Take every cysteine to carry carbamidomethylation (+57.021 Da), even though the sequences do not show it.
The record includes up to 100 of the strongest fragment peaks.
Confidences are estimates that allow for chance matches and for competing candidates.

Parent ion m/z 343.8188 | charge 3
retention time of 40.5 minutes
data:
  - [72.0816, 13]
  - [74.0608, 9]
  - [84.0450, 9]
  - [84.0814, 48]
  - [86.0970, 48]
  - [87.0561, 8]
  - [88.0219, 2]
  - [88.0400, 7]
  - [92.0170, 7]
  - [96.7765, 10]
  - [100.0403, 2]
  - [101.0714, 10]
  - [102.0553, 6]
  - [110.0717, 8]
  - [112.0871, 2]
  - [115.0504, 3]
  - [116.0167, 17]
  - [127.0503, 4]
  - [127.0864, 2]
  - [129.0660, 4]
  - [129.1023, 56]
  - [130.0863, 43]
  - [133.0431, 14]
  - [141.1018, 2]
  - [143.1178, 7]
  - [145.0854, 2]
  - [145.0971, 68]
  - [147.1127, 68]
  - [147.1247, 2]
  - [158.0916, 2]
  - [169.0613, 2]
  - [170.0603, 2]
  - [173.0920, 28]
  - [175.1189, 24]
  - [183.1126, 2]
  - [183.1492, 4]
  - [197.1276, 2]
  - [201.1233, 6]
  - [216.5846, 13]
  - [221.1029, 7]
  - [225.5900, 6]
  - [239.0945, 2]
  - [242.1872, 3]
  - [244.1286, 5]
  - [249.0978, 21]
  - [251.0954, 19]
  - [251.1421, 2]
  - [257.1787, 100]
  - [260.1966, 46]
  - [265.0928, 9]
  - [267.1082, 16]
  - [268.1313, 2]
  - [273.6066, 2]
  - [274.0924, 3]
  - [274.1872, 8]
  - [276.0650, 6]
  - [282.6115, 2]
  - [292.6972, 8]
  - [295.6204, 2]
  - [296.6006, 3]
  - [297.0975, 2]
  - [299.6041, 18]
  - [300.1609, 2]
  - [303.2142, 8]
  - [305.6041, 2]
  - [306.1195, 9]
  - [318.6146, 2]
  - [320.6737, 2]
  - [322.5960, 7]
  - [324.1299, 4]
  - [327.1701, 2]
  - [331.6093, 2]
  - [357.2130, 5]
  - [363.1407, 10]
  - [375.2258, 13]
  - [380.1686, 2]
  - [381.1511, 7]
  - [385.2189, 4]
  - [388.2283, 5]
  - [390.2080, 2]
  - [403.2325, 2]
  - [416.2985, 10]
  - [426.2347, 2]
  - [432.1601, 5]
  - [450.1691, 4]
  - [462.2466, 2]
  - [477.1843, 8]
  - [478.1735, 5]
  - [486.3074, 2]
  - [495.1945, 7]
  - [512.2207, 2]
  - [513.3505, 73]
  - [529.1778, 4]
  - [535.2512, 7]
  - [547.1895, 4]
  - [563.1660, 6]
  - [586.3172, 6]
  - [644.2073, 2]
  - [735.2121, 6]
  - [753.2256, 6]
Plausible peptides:
* EHGGNCDIK - 99%
Mods: only the fixed ones
Precursor mass error: +0.0 ppm
Cleavages seen: 7 of 8
Precursor neutral mass: 1028.435 Da
Stretches of unproven order: E1-H2
Assigned peaks:
* 147.1127 = y1 +K
* 74.0608 = y1(2+)
* 260.1966 = y2 +I
* 375.2258 = y3 +D
* 535.2512 = y4 +C
* 268.1313 = y4(2+)
* 267.1082 = b2 +EH
* 324.1299 = b3 +G
* 381.1511 = b4 +G
* 495.1945 = b5 +N
* 129.1023 = y1-H2O
* 130.0863 = y1-NH3
* 242.1872 = y2-H2O
* 357.2130 = y3-H2O
* 249.0978 = b2-H2O
* 306.1195 = b3-H2O
* 363.1407 = b4-H2O
* 477.1843 = b5-H2O
* 239.0945 = b5-H2O(2+)
* 753.2256 = b7-NH3
* 102.0553 = a1
* 84.0450 = immonium E-H2O
* 84.0814 = immonium K-NH3
* 86.0970 = immonium L/I
* 87.0561 = immonium N
* 88.0400 = immonium D
* 110.0717 = immonium H
* 133.0431 = immonium C(cam)

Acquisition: The digesting enzyme was trypsin. Instrument and fragmentation method: Q Exactive, HCD.